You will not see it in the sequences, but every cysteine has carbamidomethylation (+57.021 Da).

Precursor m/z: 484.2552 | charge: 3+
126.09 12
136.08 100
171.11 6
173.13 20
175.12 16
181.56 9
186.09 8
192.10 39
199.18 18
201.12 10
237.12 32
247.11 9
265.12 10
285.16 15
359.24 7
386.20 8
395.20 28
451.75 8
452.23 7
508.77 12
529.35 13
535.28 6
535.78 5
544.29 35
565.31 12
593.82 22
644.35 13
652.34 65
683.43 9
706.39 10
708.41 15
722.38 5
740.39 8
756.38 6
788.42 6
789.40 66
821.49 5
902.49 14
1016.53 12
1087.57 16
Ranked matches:
- YTVANLHSLNYR | 0.99
Molecular formula: C65H99N19O19
Calculated monoisotopic mass: 1449.7365 Da
Precursor mass error: +5.0 ppm
Matched intensity: 78%
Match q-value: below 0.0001
Taxon: Saccharomyces cerevisiae
Observed mass: 1449.744 Da
Fragment matches: 136.08 [imm Y], 789.40 [y6], 652.34 [y5], 544.29 [y9^2], 237.12 [a2], 395.20 [y6^2], 593.82 [y10^2], 173.13 [internal-TV-CO], 1087.57 [y9], 175.12 [y1], 285.16 [internal-VAN], 902.49 [y7], 644.35 [y11^2], 1016.53 [y8], 508.77 [y8^2], 565.31 [y4], 265.12 [b2], 201.12 [internal-TV], 247.11 [b2-H2O], 451.75 [y7^2], 386.20 [y6-H2O^2], 186.09 [internal-AN], 452.23 [y3], 171.11 [internal-VA], 535.28 [y9-H2O^2], 535.78 [y9-NH3^2]

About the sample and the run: The sample was sourced from Saccharomyces cerevisiae. Sample details: material: cells; medium: medium lacking leucine and uracil. Proteolysis: trypsin. Note that the data were acquired on Orbitrap Eclipse with HCD fragmentation.